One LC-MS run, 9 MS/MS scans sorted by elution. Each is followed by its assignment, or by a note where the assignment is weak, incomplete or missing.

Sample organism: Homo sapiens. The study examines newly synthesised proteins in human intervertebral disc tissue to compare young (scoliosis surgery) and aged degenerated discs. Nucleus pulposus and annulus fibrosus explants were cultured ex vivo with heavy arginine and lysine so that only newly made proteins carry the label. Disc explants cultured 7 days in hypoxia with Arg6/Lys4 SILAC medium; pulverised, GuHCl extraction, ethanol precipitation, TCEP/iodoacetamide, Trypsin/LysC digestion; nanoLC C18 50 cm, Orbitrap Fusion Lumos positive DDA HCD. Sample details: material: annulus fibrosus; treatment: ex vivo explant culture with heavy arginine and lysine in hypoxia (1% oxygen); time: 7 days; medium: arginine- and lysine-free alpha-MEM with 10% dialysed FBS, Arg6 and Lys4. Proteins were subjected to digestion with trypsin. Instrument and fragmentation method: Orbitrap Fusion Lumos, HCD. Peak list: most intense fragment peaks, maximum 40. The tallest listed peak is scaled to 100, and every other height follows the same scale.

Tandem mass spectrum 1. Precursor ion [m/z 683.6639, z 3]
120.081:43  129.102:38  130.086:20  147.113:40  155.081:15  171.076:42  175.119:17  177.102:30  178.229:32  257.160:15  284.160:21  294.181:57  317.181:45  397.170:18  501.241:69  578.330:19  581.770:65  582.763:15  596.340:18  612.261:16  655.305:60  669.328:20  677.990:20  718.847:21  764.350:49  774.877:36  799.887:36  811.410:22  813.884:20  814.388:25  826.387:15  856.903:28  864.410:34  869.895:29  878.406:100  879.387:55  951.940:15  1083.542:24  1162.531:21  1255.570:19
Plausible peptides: {"(carb)-SVRDPERPGTSAAC(cam)VEFK": "30%"}
Fragment assignments: imm. F 120.081; y_1-H2O 129.102; y_1-NH3 130.086; y_1 147.113; y_2 294.181; b_4 501.241; precursor-NH3^3 677.990; b_14^2 764.350; y_14^2 774.877; b_15^2 813.884; b_15^2 13C 814.388; b_16-NH3^2 869.895; b_16^2 878.406; b_17^2 951.940

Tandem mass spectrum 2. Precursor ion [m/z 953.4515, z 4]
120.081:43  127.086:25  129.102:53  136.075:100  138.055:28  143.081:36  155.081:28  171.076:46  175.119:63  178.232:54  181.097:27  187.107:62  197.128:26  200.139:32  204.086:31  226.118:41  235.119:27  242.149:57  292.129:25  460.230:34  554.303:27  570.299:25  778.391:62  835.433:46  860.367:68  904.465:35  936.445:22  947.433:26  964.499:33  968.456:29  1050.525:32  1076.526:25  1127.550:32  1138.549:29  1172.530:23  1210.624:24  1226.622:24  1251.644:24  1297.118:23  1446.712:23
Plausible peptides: {"AAVYQ(deam)PQPHPQPPPYGHC(cam)VTDSGVVYSVGM(ox)QWLK": "20%", "AAVYQPQ(deam)PHPQPPPYGHC(cam)VTDSGVVYSVGM(ox)QWLK": "15%", "AAVYQPQPHPQ(deam)PPPYGHC(cam)VTDSGVVYSVGM(ox)QWLK": "15%", "AAVYQPQPHPQPPPYGHC(cam)VTDSGVVYSVGM(ox)QWLK with an M+1 precursor": "5%"}
Fragment assignments under the best match: y_1-H2O 129.102; imm. Y 136.075; b_2 143.081; b_3 242.149; int PQPH 460.230; y_6 778.391; y_8 964.499; y_9 1127.550; y_10 1226.622; y_23^2 1297.118

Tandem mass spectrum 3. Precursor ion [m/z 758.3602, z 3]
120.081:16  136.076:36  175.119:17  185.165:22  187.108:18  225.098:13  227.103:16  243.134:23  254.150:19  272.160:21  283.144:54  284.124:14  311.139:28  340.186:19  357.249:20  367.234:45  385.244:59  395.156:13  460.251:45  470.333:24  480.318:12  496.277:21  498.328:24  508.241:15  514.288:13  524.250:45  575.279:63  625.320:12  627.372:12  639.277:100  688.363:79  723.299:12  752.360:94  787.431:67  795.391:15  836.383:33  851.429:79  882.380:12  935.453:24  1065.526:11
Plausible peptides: {"FYEGPELVADSN(deam)VVLDTTM(ox)R": "95%"}
Molecular formula: C99H153N23O36S
Calculated mass: 2272.0569 Da
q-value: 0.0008
Residues whose order the peaks leave open: F1-Y2, E3-E6, A9-S11, N12-V13, T17-M19
Fragment assignments: imm. F 120.081; imm. Y 136.076; y_1 175.119; int PE 227.103; int EL 243.134; a_2 283.144; int EGP 284.124; b_2 311.139; int PEL 340.186; y_4-CH4SO 460.251; y_4 524.250; y_5-CH4SO 575.279; int PELVAD 625.320; y_5 639.277; y_6-CH4SO 688.363; b_6 723.299; y_6 752.360; y_7-CH4SO 787.431; b_7 836.383; y_7 851.429; b_8 935.453; y_9 1065.526

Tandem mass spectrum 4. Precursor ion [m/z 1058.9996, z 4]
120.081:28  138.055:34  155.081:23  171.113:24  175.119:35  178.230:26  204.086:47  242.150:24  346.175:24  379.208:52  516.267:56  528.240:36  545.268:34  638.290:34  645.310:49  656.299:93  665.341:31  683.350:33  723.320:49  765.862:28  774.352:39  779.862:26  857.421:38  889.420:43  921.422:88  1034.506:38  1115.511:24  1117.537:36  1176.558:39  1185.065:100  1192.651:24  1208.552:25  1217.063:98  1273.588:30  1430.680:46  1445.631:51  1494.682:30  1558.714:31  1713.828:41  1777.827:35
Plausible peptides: {"TPFVTHPGYDTGN(deam)GIQLPGTSGQQPSVGQQM(ox)IFEEHGFR with an M+1 precursor": "90%"}
Molecular formula: C186H275N51O61S
Calculated mass: 4230.9705 Da
Residues whose order the peaks leave open: T1-F3, V4-H6, P7-D10, T11-G12, N13-G14, Q16-L17, P18-Q24, P25-V27, G28-M31, G37-F38
Fragment assignments: imm. F 120.081; int PG 155.081; a_2 171.113; y_1 175.119; int IQ 242.150; b_3 346.175; y_3 379.208; y_4 516.267; int PGTSGQ 528.240; y_5 645.310; b_6-H2O 665.341; b_6 683.350; b_14^2 723.320; y_6 774.352; b_15^2 779.862; y_15-CH4SO^2 857.421; y_15^2 889.420; y_7 921.422; y_8 1034.506; b_10 1115.511; y_9-CH4SO 1117.537; y_22-CH4SO^2 1185.065; y_22-NH3^2 1208.552; y_22^2 1217.063; b_12 1273.588; y_12-CH4SO 1430.680; b_14 1445.631; y_12 1494.682; b_15 1558.714; y_15-CH4SO 1713.828; y_15 1777.827

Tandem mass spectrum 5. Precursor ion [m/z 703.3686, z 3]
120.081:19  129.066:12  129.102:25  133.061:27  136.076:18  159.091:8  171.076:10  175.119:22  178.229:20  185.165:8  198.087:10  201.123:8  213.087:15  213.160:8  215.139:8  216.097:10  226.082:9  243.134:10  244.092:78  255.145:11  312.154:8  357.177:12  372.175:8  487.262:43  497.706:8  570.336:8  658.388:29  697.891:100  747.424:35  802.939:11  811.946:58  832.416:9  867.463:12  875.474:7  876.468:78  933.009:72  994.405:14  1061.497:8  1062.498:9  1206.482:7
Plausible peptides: {"N(deam)QLEEVPSALPRN(deam)LEQLR": "60%", "NQ(deam)LEEVPSALPRN(deam)LEQLR": "25%"}
Fragment assignments under the best match: y_1 175.119; int LE-CO 215.139; a_2 216.097; b_2-H2O 226.082; int LE 243.134; b_2 244.092; b_3 357.177; int LEE 372.175; y_5 658.388; y_12^2 697.891; y_13^2 747.424; y_14-H2O^2 802.939; y_14^2 811.946; y_15-H2O^2 867.463; y_15^2 876.468; y_16^2 933.009

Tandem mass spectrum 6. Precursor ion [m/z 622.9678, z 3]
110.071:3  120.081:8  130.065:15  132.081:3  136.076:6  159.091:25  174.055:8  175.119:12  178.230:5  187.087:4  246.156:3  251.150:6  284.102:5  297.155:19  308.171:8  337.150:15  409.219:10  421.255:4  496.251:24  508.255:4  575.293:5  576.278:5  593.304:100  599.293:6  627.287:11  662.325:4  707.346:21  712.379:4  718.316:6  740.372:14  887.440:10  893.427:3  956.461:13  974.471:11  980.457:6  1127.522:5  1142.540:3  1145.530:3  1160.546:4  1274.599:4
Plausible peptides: {"TW(diox)GLHLFSWNPSYAR": "85%"}
Molecular formula: C88H119N23O23
Calculated mass: 1865.8849 Da
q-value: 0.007
Residues whose order the peaks leave open: T1-H5
Fragment assignments: imm. H 110.071; imm. F 120.081; imm. Y 136.076; imm. W 159.091; y_1 175.119; y_2 246.156; int LH 251.150; y_5^2 297.155; int GLH 308.171; y_3 409.219; int GLHL 421.255; y_4 496.251; y_5-H2O 575.293; y_5-NH3 576.278; y_5 593.304; a_5 599.293; b_5 627.287; y_6 707.346; a_6 712.379; b_6 740.372; b_7 887.440; y_7 893.427; b_8-H2O 956.461; b_8 974.471; y_8 980.457; y_9 1127.522; b_9-H2O 1142.540; b_9 1160.546; b_10 1274.599

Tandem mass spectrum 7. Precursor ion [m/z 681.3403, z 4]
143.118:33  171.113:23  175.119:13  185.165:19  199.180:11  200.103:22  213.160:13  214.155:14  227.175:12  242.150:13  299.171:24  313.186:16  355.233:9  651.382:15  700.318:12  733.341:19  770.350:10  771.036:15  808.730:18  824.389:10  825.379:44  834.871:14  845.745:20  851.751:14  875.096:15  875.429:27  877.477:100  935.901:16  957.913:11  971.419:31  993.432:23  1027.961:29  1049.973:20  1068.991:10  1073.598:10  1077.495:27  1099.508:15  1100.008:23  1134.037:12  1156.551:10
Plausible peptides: {"VAQLIVIASDETPC(cam)NPVPESYLIR and a calcium ion in place of two protons (+37.947 Da), position not fixed by the fragments": "40%"}
Fragment assignments: a_2 143.118; b_2 171.113; y_1 175.119; b_3 299.171; int AQL 313.186; int QLI 355.233; y_5 651.382; y_7 877.477; y_16^2 957.913; y_17^2 993.432; y_18^2 1049.973; y_9 1073.598; y_19^2 1099.508; y_19^2 13C 1100.008

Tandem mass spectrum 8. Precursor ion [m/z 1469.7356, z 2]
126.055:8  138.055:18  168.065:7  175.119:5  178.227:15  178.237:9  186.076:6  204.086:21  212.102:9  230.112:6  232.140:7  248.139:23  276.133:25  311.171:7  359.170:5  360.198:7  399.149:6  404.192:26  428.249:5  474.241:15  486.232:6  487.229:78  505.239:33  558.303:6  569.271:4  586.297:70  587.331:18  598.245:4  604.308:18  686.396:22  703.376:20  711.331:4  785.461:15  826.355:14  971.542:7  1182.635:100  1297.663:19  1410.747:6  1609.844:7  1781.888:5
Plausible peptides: {"(cam)-AFQTVVLDPEGDAQIDPNWVVLNQGR": "75%"}
Fragment assignments: y_1 175.119; int PN 212.102; int QT 230.112; y_2 232.140; a_2 248.139; b_2 276.133; y_3 360.198; int DPEG 399.149; b_3 404.192; int QTVV 428.249; y_4 474.241; b_4-H2O 487.229; b_4 505.239; b_5-H2O 586.297; int PEGDAQ 598.245; b_5 604.308; y_6 686.396; b_6 703.376; y_7 785.461; y_8 971.542; y_10 1182.635; y_11 1297.663; y_12 1410.747; y_14 1609.844; y_16 1781.888

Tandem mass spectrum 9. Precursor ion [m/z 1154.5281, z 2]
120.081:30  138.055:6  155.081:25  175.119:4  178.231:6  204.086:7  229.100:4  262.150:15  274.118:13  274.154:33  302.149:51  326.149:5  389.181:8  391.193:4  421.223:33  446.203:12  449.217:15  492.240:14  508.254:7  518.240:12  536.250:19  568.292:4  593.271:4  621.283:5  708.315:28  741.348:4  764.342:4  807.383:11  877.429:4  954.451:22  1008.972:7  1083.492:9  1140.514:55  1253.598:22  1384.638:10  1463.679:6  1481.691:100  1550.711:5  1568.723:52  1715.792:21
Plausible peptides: {"(carb)-TFPGFFSPMLGEFVSETESR": "85%"}
Molecular formula: C105H150N24O33S
Calculated mass: 2307.0518 Da
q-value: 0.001
Residues whose order the peaks leave open: T1-F2
Fragment assignments: imm. F 120.081; int PG 155.081; y_1 175.119; int PM 229.100; y_2 262.150; b_2-H2O 274.118; int FPG 302.149; b_3 389.181; y_3 391.193; b_4 446.203; int FPGF 449.217; y_4 492.240; int PGFFS 536.250; b_5 593.271; y_5 621.283; y_6 708.315; y_13^2 741.348; y_7 807.383; y_8 954.451; y_18^2 1008.972; y_9 1083.492; y_10 1140.514; y_11 1253.598; y_12 1384.638; y_13-H2O 1463.679; y_13 1481.691; y_14-H2O 1550.711; y_14 1568.723; y_15 1715.792